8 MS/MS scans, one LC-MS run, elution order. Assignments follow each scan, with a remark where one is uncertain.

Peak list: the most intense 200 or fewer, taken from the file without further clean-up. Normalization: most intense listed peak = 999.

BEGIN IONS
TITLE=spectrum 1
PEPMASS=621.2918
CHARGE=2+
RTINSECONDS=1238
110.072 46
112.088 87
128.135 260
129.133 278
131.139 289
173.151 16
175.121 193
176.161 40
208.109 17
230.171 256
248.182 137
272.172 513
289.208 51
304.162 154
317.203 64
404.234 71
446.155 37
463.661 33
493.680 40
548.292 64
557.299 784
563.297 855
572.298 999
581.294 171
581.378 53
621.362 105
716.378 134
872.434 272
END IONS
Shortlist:
1) [TMT6plex]-SSPSGASS[Phospho]PR: highly likely
Chemical formula: C44[13C]4H82N14[15N]O21P
Precursor mass error: +3.1 ppm
Order not fixed by the main ion series: P3-A6, S7-S8
Fragment assignments: {"175.121": "y1 +R", "272.172": "y2 +P", "317.203": "b1 +[TMT6plex]-S", "404.234": "b2 +S", "716.378": "b6", "872.434": "b8-H3PO4", "289.208": "a1", "572.298": "precursor-H3PO4 2+", "112.088": "imm R-NH3", "230.171": "cleaved tag", "128.135": "reporter ion", "129.133": "reporter ion", "131.139": "reporter ion"}

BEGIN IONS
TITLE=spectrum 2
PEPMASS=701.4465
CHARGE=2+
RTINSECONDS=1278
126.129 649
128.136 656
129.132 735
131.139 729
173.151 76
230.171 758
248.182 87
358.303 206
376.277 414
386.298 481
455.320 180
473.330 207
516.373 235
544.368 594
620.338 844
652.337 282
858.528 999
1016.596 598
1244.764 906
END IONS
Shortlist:
1) [TMT6plex]-RASSARAPK[TMT6plex]: almost certain
Chemical formula: C54[13C]8H110N18[15N]2O16
Precursor mass error: +11.9 ppm
Order not fixed by the main ion series: R1-R6
Fragment assignments: {"376.277": "y1 +K[TMT6plex]", "473.330": "y2 +P", "544.368": "y3 +A", "455.320": "y2-H2O", "230.171": "cleaved tag", "126.129": "reporter ion", "128.136": "reporter ion", "129.132": "reporter ion", "131.139": "reporter ion"}

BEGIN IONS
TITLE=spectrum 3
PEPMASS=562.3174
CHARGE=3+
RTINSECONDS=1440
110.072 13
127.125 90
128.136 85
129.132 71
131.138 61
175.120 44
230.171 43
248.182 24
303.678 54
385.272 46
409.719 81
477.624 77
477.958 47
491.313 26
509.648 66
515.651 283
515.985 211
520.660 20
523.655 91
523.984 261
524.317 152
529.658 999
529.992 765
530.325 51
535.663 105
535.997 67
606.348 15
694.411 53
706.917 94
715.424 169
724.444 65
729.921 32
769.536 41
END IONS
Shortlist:
1) [TMT6plex]-K[TMT6plex]LS[Phospho]PDRFQR: highly likely
Chemical formula: C66[13C]8H124N19[15N]2O21P
Precursor mass error: +4.5 ppm
Order not fixed by the main ion series: K1-S3, P4-D5, R6-Q8
Fragment assignments: {"175.120": "y1 +R", "606.348": "y4 +RFQ", "303.678": "y4 2+", "409.719": "y6 2+ +PD", "769.536": "b3-H3PO4", "385.272": "b3-H3PO4 2+", "491.313": "b5-H3PO4 2+", "706.917": "b8-H3PO4 2+", "529.658": "precursor-H3PO4 3+", "230.171": "cleaved tag", "127.125": "reporter ion", "128.136": "reporter ion", "129.132": "reporter ion", "131.138": "reporter ion", "529.992": "precursor-H3PO4 3+ isotope", "530.325": "precursor-H3PO4 3+ 2nd isotope"}

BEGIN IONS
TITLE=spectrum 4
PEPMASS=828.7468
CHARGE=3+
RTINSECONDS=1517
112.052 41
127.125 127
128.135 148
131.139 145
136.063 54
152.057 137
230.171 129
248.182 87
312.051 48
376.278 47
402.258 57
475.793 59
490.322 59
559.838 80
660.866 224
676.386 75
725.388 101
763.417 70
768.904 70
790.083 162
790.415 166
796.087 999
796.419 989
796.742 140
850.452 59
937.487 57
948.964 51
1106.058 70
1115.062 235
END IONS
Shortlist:
1) [TMT6plex]-SK[TMT6plex]EFVS[Phospho]SDESSSGENK[TMT6plex]: highly likely
2) [TMT6plex]-SK[TMT6plex]EFVSS[Phospho]DESSSGENK[TMT6plex]: less likely
The fragments leave the site open.
Chemical formula: C93[13C]12H170N22[15N]3O41P
Precursor mass error: +6.0 ppm
Order not fixed by the main ion series: S1-E3, V5-E9, G13-E14
Fragment assignments under the best match: {"376.278": "y1 +K[TMT6plex]", "490.322": "y2 +N", "676.386": "y4 +GE", "763.417": "y5 +S", "850.452": "y6 +S", "937.487": "y7 +S", "402.258": "b3 2+ +[TMT6plex]-SK[TMT6plex]E", "475.793": "b4 2+ +F", "559.838": "b6-H3PO4 2+", "660.866": "b8-H3PO4 2+", "725.388": "b9-H3PO4 2+", "768.904": "b10-H3PO4 2+", "948.964": "b14-H3PO4 2+", "796.087": "precursor-H3PO4 3+", "230.171": "cleaved tag", "127.125": "reporter ion", "128.135": "reporter ion", "131.139": "reporter ion", "796.419": "precursor-H3PO4 3+ isotope"}

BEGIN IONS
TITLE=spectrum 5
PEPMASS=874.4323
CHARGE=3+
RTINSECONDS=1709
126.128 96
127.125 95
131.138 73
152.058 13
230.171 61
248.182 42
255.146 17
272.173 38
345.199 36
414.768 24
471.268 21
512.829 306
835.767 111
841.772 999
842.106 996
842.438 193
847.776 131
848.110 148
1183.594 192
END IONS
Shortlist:
1) [TMT6plex]-DYTGC[Carbamidomethyl]STSESLS[Phospho]PVK[TMT6plex]QAPR: about even
2) [TMT6plex]-DYTGC[Carbamidomethyl]S[Phospho]TSESLSPVK[TMT6plex]QAPR: less likely
3) [TMT6plex]-DYTGC[Carbamidomethyl]STSES[Phospho]LSPVK[TMT6plex]QAPR: less likely
4) [TMT6plex]-DYTGC[Carbamidomethyl]STS[Phospho]ESLSPVK[TMT6plex]QAPR: less likely
The fragments leave the site open.
Fragment assignments under the best match: {"272.173": "y2 +PR", "471.268": "y4 +QA", "414.768": "y5 2+ +K[TMT6plex]", "512.829": "y7 2+ +PV", "345.199": "b1 +[TMT6plex]-D", "255.146": "y2-NH3", "841.772": "precursor-H3PO4 3+", "230.171": "cleaved tag", "126.128": "reporter ion", "127.125": "reporter ion", "131.138": "reporter ion", "842.106": "precursor-H3PO4 3+ isotope", "842.438": "precursor-H3PO4 3+ 2nd isotope"}

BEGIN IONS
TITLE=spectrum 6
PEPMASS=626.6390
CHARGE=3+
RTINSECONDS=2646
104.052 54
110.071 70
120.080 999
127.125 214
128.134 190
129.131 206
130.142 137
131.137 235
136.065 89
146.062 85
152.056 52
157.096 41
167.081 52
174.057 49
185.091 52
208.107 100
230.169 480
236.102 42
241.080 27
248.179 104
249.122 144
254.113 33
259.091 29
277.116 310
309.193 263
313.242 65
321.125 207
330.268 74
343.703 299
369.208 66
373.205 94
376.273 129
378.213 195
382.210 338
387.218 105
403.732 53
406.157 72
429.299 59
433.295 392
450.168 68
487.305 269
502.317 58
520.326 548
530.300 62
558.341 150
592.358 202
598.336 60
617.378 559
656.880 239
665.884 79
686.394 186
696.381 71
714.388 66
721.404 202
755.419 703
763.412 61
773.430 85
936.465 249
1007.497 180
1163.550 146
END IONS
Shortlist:
1) [Acetyl]-MFEEK[TMT6plex]ASS[Phospho]PSGK[TMT6plex]: highly likely
Chemical formula: C73[13C]8H131N16[15N]2O28PS
Precursor mass error: -5.1 ppm
Order not fixed by the main ion series: E4-K5, S7-S8
Fragment assignments: {"376.273": "y1 +K[TMT6plex]", "433.295": "y2 +G", "520.326": "y3 +S", "617.378": "y4 +P", "309.193": "y4 2+", "174.057": "b1 +[Acetyl]-M", "321.125": "b2 +F", "450.168": "b3 +E", "936.465": "b5 +EK[TMT6plex]", "1007.497": "b6 +A", "502.317": "y3-H2O", "686.394": "y5-H3PO4", "343.703": "y5-H3PO4 2+", "773.430": "y6-H3PO4", "387.218": "y6-H3PO4 2+", "665.884": "y9-H3PO4 2+", "1163.550": "b8-H3PO4", "146.062": "a1", "157.096": "internal PS-CO", "167.081": "internal PS-H2O", "185.091": "internal PS", "241.080": "internal EE-H2O", "249.122": "internal FE-CO", "259.091": "internal EE", "277.116": "internal FE", "406.157": "internal FEE", "429.299": "internal K[TMT6plex]A", "487.305": "internal EK[TMT6plex]", "558.341": "internal EK[TMT6plex]A", "763.412": "internal FEEK[TMT6plex]", "104.052": "imm M", "120.080": "imm F", "230.169": "cleaved tag", "127.125": "reporter ion", "128.134": "reporter ion", "129.131": "reporter ion", "130.142": "reporter ion", "131.137": "reporter ion"}

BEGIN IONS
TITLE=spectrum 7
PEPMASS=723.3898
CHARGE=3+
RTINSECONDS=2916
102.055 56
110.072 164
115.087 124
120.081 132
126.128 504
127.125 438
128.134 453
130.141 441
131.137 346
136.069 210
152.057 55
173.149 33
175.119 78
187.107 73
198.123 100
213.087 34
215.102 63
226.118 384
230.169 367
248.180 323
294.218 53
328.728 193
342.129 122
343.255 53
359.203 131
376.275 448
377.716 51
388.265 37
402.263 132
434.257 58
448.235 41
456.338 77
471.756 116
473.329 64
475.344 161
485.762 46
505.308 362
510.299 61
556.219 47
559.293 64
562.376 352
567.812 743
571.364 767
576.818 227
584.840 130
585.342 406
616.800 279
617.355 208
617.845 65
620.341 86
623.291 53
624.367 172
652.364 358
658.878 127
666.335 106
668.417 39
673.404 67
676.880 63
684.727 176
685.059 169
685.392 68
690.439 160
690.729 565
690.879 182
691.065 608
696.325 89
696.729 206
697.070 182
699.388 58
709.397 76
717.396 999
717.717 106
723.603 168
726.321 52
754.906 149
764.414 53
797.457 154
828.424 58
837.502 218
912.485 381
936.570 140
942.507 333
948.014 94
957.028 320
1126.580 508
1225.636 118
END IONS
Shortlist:
1) [TMT6plex]-K[TMT6plex]S[Phospho]FSEDVFQSVK[TMT6plex]: almost certain
Chemical formula: C87[13C]12H158N18[15N]3O30P
Precursor mass error: -2.7 ppm
Order not fixed by the main ion series: F3-E5
Fragment assignments: {"376.275": "y1 +K[TMT6plex]", "475.344": "y2 +V", "562.376": "y3 +S", "690.439": "y4 +Q", "837.502": "y5 +F", "936.570": "y6 +V", "294.218": "b1 2+ +[TMT6plex]-K[TMT6plex]", "377.716": "b2 2+ +S[Phospho]", "559.293": "b5 2+ +FSE", "616.800": "b6 2+ +D", "666.335": "b7 2+ +V", "673.404": "y4-NH3", "328.728": "b2-H3PO4 2+", "402.263": "b3-H3PO4 2+", "485.762": "b4-H2O 2+", "510.299": "b5-H3PO4 2+", "567.812": "b6-H3PO4 2+", "690.879": "b8-H3PO4 2+", "754.906": "b9-H3PO4 2+", "690.729": "precursor-H3PO4 3+", "717.717": "precursor-NH3 3+", "187.107": "internal SV", "215.102": "internal DV", "102.055": "imm E", "120.081": "imm F", "230.169": "cleaved tag", "126.128": "reporter ion", "127.125": "reporter ion", "128.134": "reporter ion", "130.141": "reporter ion", "131.137": "reporter ion", "691.065": "precursor-H3PO4 3+ isotope"}

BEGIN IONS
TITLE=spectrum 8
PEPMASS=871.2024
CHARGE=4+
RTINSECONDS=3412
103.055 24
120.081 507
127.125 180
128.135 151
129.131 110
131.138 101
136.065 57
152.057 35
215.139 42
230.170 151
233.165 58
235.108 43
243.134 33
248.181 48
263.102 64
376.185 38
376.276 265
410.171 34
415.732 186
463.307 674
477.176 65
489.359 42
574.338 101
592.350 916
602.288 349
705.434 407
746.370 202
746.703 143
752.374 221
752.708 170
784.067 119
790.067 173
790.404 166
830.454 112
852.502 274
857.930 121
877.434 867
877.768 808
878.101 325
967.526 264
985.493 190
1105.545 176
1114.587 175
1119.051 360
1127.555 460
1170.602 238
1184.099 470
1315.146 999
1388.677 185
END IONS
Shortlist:
1) [TMT6plex]-IRSEDEEDLGNARPSAPSTLFDFLESK[TMT6plex]: highly likely
Chemical formula: C146[13C]8H243N37[15N]2O52
Precursor mass error: +0.8 ppm
Order not fixed by the main ion series: I1-D5, E6-D8, L9-R13, P14-A16, P17-T19
Fragment assignments: {"376.276": "y1 +K[TMT6plex]", "463.307": "y2 +S", "592.350": "y3 +E", "705.434": "y4 +L", "852.502": "y5 +F", "967.526": "y6 +D", "830.454": "b5", "415.732": "b5 2+", "602.288": "b8 2+ +EED", "857.930": "b13 2+", "985.493": "b16 2+ +PSA", "752.374": "b19 3+ +PST", "790.067": "b20 3+ +L", "877.434": "b22 3+ +FD", "574.338": "y3-H2O", "1119.051": "b19-H2O 2+", "215.139": "internal TL", "235.108": "internal FD-CO", "243.134": "internal LE", "263.102": "internal FD", "376.185": "internal LFD", "410.171": "internal FDF", "120.081": "imm F", "230.170": "cleaved tag", "127.125": "reporter ion", "128.135": "reporter ion", "129.131": "reporter ion", "131.138": "reporter ion", "752.708": "b19 3+ isotope", "790.404": "b20 3+ isotope", "877.768": "b22 3+ isotope", "878.101": "b22 3+ 2nd isotope"}

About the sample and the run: The sample comes from Homo sapiens. The digest was prepared with trypsin. Spectra were acquired on Q Exactive.